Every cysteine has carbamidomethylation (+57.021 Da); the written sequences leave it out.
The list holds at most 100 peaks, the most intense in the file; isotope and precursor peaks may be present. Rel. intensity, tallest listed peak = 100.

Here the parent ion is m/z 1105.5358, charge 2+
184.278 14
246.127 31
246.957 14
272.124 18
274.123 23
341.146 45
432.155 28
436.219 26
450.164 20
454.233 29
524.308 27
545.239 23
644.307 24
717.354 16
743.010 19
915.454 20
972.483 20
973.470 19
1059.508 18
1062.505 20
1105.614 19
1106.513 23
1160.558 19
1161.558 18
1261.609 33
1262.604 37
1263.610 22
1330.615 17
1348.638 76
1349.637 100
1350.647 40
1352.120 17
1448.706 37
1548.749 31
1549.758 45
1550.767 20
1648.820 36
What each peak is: [(246.127, "CI-28 internal"), (272.124, "b3-18"), (274.123, "CI internal"), (432.155, "b4-18"), (450.164, "b4"), (524.308, "y4"), (545.239, "b5-18"), (644.307, "b6-18"), (915.454, "y8"), (972.483, "y9"), (1059.508, "y10"), (1160.558, "y11"), (1161.558, "y11+i"), (1261.609, "y12"), (1262.604, "y12+i"), (1263.610, "y12+2i"), (1330.615, "y13-18"), (1348.638, "y13"), (1349.637, "y13+i"), (1350.647, "y13+2i"), (1548.749, "y15"), (1549.758, "y15+i"), (1550.767, "y15+2i")]
Best candidate: TSTCIVTVSTTSGGGNYYTIK 0.90
Monoisotopic mass: 2209.0573 Da | Share of listed intensity explained: 68% | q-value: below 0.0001 | Neutral mass: 2209.057 Da | Order taken from the database: T1-C4, I5-V6, T7-V8, G14-Y17, Y18-K21

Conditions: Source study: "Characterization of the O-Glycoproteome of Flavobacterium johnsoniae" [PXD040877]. The material is from Flavobacterium johnsoniae UW101. Recorded for this sample: strain: UW101; extract: SDS-PAGE gel bands, trypsin digest. For digestion, trypsin was used. Mass spectrometer: Orbitrap Fusion Lumos.